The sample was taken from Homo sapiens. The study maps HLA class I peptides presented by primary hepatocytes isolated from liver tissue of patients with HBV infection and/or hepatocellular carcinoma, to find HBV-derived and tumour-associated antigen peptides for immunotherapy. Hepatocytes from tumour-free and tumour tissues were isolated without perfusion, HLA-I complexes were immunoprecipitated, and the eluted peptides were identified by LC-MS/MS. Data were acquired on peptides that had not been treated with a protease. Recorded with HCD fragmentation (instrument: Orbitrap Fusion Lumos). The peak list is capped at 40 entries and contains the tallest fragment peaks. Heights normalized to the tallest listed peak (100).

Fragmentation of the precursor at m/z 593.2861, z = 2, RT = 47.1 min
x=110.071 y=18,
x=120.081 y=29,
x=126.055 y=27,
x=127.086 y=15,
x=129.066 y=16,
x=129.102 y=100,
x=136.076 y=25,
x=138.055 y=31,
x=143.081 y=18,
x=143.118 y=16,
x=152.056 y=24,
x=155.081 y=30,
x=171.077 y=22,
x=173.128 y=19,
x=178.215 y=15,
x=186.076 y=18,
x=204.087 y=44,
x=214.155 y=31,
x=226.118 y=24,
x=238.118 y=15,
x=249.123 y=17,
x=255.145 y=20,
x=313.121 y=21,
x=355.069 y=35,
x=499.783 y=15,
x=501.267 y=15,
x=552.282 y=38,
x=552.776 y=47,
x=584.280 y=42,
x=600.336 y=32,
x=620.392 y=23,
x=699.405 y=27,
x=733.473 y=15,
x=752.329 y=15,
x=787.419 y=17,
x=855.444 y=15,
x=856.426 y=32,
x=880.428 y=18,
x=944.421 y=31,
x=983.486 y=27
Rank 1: QIKDMEKM(+15.99)F
Confidence: 0.90
Mods: oxidation on M8; Calculated monoisotopic mass: 1184.5570 Da; Mass error: +0.6 ppm; Matched intensity: 24%; Cleavages seen: 2 of 8; Protein match: EF-hand domain-containing protein D2 (EFHD2, Q96C19); Position in protein: 93-101; Order not shown by the fragments: Q1-I2, K3-K7, M8-F9
Marked peaks:
x=110.071 y=18 [?],
x=120.081 y=29 [imm(F)],
x=126.055 y=27 [?],
x=127.086 y=15 [?],
x=129.066 y=16 [?],
x=129.102 y=100 [?],
x=136.076 y=25 [?],
x=138.055 y=31 [?],
x=143.081 y=18 [?],
x=143.118 y=16 [?],
x=152.056 y=24 [?],
x=155.081 y=30 [?],
x=171.077 y=22 [?],
x=173.128 y=19 [?],
x=178.215 y=15 [?],
x=186.076 y=18 [?],
x=204.087 y=44 [?],
x=214.155 y=31 [a2],
x=226.118 y=24 [?],
x=238.118 y=15 [?],
x=249.123 y=17 [y2-CH4SO],
x=255.145 y=20 [?],
x=313.121 y=21 [y2],
x=355.069 y=35 [?],
x=499.783 y=15 [?],
x=501.267 y=15 [?],
x=552.282 y=38 [?],
x=552.776 y=47 [?],
x=584.280 y=42 [p-H2O²⁺],
x=600.336 y=32 [?],
x=620.392 y=23 [?],
x=699.405 y=27 [?],
x=733.473 y=15 [?],
x=752.329 y=15 [y6-CH4SO],
x=787.419 y=17 [?],
x=855.444 y=15 [b7-H2O],
x=856.426 y=32 [b7-NH3],
x=880.428 y=18 [y7-CH4SO],
x=944.421 y=31 [y7],
x=983.486 y=27 [?]